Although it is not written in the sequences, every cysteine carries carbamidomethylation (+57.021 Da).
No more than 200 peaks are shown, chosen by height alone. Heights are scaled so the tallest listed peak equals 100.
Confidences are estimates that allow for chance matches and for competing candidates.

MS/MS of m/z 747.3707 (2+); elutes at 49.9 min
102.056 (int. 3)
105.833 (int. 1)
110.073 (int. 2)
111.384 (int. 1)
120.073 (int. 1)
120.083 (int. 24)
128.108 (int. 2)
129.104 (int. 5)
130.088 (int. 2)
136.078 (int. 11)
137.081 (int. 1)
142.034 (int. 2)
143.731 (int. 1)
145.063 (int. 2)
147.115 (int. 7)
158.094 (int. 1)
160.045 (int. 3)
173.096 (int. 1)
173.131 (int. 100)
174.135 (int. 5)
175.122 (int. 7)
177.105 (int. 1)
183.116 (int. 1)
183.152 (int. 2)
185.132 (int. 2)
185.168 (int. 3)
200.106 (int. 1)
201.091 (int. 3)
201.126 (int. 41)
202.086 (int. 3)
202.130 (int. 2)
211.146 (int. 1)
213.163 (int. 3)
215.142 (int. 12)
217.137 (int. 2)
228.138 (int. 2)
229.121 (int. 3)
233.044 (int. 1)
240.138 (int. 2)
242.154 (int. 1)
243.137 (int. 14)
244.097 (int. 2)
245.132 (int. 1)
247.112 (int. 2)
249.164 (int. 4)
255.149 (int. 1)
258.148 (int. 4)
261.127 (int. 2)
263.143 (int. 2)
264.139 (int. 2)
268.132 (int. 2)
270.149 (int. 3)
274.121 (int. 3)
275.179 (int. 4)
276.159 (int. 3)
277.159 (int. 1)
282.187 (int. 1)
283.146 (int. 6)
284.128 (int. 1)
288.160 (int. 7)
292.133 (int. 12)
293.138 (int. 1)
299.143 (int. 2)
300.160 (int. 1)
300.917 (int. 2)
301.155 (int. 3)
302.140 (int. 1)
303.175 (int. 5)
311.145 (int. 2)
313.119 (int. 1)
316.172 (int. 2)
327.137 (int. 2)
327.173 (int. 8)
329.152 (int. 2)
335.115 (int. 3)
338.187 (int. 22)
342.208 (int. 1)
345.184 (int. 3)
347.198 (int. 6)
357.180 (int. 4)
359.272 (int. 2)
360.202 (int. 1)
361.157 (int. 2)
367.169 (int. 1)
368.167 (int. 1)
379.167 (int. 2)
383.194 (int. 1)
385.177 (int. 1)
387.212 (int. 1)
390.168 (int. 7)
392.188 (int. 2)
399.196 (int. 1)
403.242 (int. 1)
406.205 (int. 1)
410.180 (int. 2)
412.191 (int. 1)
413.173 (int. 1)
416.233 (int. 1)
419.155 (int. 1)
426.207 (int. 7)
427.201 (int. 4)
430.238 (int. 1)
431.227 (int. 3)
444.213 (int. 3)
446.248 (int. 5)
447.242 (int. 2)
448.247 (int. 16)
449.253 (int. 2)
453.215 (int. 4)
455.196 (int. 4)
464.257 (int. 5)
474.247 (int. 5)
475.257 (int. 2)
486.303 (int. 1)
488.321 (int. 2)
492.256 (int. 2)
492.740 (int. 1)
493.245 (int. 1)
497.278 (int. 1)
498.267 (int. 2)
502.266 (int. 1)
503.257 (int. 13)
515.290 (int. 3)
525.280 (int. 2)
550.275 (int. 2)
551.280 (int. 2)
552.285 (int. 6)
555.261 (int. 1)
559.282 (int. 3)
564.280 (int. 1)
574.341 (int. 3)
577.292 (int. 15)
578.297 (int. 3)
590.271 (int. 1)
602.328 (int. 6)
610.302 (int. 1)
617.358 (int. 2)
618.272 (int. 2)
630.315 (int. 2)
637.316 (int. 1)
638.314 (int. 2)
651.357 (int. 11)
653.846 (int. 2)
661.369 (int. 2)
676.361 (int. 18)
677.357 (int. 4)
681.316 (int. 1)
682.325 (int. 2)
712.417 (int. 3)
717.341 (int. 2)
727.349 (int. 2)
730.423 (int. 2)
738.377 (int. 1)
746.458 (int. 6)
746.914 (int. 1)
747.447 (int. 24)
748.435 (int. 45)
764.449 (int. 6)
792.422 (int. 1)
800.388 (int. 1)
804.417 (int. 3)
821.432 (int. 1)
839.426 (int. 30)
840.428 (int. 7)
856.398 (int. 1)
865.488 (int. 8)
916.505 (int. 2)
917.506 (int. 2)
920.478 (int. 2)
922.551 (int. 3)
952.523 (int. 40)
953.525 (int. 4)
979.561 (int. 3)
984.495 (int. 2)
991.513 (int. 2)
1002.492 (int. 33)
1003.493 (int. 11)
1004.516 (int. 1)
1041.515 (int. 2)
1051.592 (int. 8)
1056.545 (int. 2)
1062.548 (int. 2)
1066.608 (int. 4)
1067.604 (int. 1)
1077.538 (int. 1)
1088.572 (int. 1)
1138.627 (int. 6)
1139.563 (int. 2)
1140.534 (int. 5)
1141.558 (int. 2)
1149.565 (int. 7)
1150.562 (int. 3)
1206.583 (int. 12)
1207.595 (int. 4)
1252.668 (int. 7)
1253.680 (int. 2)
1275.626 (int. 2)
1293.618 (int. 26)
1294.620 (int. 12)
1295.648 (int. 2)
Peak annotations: 147.115 [y1] | 276.159 [y2] | 347.198 [y3] | 448.247 [y4] | 577.292 [y5] | 676.361 [y6] | 839.426 [y7] | 1002.492 [y8] | 1149.565 [y9] | 1206.583 [y10] | 1293.618 [y11] | 201.126 [b2] | 288.160 [b3] | 345.184 [b4] | 492.256 [b5] | 129.104 [y1-H2O] | 130.088 [y1-NH3] | 258.148 [y2-H2O] | 430.238 [y4-H2O] | 559.282 [y5-H2O] | 492.740 [y8-H2O^2] | 183.116 [b2-H2O] | 270.149 [b3-H2O] | 327.173 [b4-H2O] | 173.131 [a2] | 464.257 [a5] | 145.063 [internal SG] | 173.096 [internal TA] | 201.091 [internal AE] | 229.121 [internal VE] | 263.143 [internal YV] | 274.121 [internal SGF-H2O] | 283.146 [internal FY-CO] | 284.128 [internal ETA-H2O] | 292.133 [internal SGF] | 299.143 [internal YY-CO] | 302.140 [internal ETA] | 311.145 [internal FY] | 327.137 [internal YY] | 368.167 [internal GFY] | 392.188 [internal YVE] | 426.207 [internal YYV] | 455.196 [internal SGFY] | 102.056 [imm. E] | 120.083 [imm. F] | 136.078 [imm. Y] | 137.081 [imm. Y M+1] | 174.135 [a2 M+1] | 202.130 [b2 M+1] | 293.138 [internal SGF M+1] | 449.253 [y4 M+1] | 493.245 [y8-H2O^2 M+1] | 578.297 [y5 M+1] | 840.428 [y7 M+1] | 1003.493 [y8 M+1] | 1150.562 [y9 M+1] | 1207.595 [y10 M+1] | 1294.620 [y11 M+1]
Peptide: SLSGFYYVETAEK (confident)
Modifications: none
Molecular formula: C69H100N14O23
Theoretical neutral mass: 1492.7086 Da
Mass error: +12.2 ppm
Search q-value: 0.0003
From protein: Small ribosomal subunit biogenesis GTPase RsgA (rsgA, A0A1D2LHF2)
Location: 9-21
Measured neutral mass: 1492.727 Da

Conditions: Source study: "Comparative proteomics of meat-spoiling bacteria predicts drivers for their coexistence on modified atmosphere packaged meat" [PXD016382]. Conditions of this sample: material: bacterial cells; medium: meat simulation medium; time: exponential growth phase. The digesting enzyme was trypsin. Instrument: Q Exactive HF-X (fragmentation by HCD).